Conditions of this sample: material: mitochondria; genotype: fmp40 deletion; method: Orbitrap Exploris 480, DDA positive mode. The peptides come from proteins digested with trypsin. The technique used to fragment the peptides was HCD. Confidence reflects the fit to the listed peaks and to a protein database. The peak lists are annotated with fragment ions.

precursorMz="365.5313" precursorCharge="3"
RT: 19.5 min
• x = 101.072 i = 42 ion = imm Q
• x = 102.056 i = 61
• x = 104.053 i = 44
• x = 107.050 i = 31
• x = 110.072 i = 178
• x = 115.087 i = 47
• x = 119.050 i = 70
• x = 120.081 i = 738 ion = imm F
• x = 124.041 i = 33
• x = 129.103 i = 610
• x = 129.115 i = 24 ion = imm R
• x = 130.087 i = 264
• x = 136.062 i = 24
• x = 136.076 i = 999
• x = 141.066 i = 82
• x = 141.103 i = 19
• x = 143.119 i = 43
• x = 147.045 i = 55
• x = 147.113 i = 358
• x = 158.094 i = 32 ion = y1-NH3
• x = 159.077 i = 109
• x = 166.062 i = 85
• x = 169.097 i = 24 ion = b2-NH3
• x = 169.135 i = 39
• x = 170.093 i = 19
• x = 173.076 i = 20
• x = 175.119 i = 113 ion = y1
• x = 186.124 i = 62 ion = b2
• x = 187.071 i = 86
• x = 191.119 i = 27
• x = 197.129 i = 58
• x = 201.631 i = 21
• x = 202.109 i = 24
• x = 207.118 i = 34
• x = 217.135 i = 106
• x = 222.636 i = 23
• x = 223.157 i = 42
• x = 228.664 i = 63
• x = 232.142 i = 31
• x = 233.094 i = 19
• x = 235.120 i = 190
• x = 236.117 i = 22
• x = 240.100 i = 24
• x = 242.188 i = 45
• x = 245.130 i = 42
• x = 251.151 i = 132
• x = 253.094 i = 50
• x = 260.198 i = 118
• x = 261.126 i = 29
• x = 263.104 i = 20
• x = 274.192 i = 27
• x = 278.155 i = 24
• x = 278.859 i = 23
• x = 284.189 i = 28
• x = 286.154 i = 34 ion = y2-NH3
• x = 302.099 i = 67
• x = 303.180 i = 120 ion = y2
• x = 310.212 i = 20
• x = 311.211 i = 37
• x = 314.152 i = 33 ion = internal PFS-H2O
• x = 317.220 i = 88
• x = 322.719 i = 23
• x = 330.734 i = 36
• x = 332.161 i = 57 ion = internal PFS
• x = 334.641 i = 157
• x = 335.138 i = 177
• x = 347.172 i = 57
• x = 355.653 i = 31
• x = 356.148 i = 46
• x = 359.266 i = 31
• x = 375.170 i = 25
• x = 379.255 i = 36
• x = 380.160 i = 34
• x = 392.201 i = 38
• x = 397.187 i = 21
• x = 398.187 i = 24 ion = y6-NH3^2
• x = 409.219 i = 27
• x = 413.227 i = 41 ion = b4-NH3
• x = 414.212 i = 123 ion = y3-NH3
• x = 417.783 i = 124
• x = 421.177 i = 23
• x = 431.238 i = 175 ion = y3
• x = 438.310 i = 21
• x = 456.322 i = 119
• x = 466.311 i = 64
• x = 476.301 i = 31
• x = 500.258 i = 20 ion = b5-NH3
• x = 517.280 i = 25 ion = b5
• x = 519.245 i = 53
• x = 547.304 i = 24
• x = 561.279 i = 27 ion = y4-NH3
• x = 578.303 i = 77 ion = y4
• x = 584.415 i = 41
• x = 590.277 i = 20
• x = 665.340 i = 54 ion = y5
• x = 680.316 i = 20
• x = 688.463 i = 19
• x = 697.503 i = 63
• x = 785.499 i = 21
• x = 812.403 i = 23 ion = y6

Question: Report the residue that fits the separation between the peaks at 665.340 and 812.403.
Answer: The two peaks differ by 147.063; this matches phenylalanine (F), residue mass 147.068.

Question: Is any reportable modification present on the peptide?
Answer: No modification to report.

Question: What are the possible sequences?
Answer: GKPFSFQQR [secure, 99%]
Likely also present: YPHLKPVLK, charge 3, m/z 365.56; its peaks: 147.113 y1, 260.198 y2, 261.126 b2, 359.266 y3, 456.322 y4, 584.415 y5, 697.503 y6